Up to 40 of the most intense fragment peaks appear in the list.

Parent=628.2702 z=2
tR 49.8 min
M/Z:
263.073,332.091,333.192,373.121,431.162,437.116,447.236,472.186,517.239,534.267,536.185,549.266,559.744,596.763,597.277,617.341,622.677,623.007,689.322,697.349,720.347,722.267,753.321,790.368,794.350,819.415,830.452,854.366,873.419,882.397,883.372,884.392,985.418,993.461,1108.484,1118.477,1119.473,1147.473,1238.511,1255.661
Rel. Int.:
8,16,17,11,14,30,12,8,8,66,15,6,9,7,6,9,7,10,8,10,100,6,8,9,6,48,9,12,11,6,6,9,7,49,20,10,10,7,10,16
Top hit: M(+15.99)DC(+71.04)VWSNWK, confident
Mods: oxidation on M1 and propionamide on C3 | Bond coverage: 7 of 8 | Stretches of unproven order: W8-K9
Fragment assignments: 333.192: y(2), 447.236: y(3), 534.267: y(4), 720.347: y(5), 819.415: y(6), 993.461: y(7), 1108.484: y(8), 263.073: b(2), 437.116: b(3), 536.185: b(4), 722.267: b(5), 517.239: y(4)-NH3, 373.121: b(3)-CH4SO, 472.186: b(4)-CH4SO

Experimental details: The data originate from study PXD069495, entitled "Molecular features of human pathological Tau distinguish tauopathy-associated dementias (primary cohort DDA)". The sample derives from Homo sapiens. Proteolytic enzyme: trypsin. The data come from timsTOF Pro.